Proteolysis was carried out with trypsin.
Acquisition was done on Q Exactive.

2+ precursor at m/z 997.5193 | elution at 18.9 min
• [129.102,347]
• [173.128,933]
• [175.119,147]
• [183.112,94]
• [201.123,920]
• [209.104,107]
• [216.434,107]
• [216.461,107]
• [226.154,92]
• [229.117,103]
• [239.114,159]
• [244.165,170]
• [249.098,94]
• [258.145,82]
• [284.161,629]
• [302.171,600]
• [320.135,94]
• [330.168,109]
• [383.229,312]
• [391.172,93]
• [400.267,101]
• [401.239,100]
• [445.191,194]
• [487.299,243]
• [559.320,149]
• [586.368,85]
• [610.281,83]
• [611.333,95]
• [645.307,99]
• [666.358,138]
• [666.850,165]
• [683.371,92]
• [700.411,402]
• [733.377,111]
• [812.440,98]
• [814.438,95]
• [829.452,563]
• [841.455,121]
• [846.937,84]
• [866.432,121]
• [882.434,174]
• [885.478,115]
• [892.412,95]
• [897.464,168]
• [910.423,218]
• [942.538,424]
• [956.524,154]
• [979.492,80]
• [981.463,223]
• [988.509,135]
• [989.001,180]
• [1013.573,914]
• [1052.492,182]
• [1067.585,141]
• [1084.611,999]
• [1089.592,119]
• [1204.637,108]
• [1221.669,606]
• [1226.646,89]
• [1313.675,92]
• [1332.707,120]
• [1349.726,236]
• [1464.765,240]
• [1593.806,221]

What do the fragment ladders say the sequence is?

The precursor m/z of 997.5193 at charge 2+ translates to a neutral mass of 1993.024 Da.

With water plus a proton (19.018) as the starting point, the y ladder from the C-terminus reads:
y2 244.165: +225.147 = a gap (could be K + P, in either order)
y3 400.267: +156.102 = R
y4 487.299: +87.032 = S
y5 586.368: +99.069 = V
y6 700.411: +114.043 = N
y7 829.452: +129.041 = E
y8 942.538: +113.086 = L/I
y9 1013.573: +71.035 = A
y10 1084.611: +71.038 = A
y11 1221.669: +137.058 = H
y12 1349.726: +128.057 = Q
y13 1464.765: +115.039 = D
y14 1593.806: +129.041 = E
From: last y ion; to: whole peptide (MH+); difference: 400.23 = a stretch that the mass alone does not identify

Reading the b ions from the N-terminus, with a proton (1.007) as the start:
b2 201.123: +200.116 = a gap (could be L/I + S, or T + V, in either order)
b3 302.171: +101.048 = T
b4 401.239: +99.068 = V
b6 645.307: +244.068 = a gap (could be D + E, in either order)
b8 910.423: +265.116 = a gap (could be H + Q, in either order)
b9 981.463: +71.040 = A
b10 1052.492: +71.029 = A

Result: <200.116>TVEDQHAALENVSR<225.147>, incomplete where a mass is shown. L is written for L/I.

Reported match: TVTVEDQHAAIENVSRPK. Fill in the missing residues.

TV weighs 200.116, for the gap of 200.116.
PK weighs 225.148, for the gap of 225.147.
Calculated mass 1993.023 Da; observed 1993.024 Da.

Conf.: 99%
Assignments: 244.17 y2 | 400.27 y3 | 487.30 y4 | 586.37 y5 | 700.41 y6 | 829.45 y7 | 942.54 y8 | 1013.57 y9 | 1084.61 y10 | 1221.67 y11 | 611.33 y11^2+ | 1349.73 y12 | 1464.77 y13 | 1593.81 y14 | 846.94 y15^2+ | 897.46 y16^2+ | 201.12 b2 | 302.17 b3 | 401.24 b4 | 645.31 b6 | 910.42 b8 | 981.46 b9 | 1052.49 b10 | 129.10 y1-18 | 226.15 y2-18 | 1067.59 y10-17 | 1204.64 y11-17 | 1332.71 y12-17 | 666.36 y12-18^2+ | 666.85 y12-17^2+ | 183.11 b2-18 | 284.16 b3-18 | 383.23 b4-18 | 892.41 b8-18 | 173.13 a2 | 882.43 a8 | 988.51 precursor-18^2+ | 989.00 precursor-17^2+ | 209.10 int HA | 229.12 int VE | 330.17 int TVE | 445.19 int TVED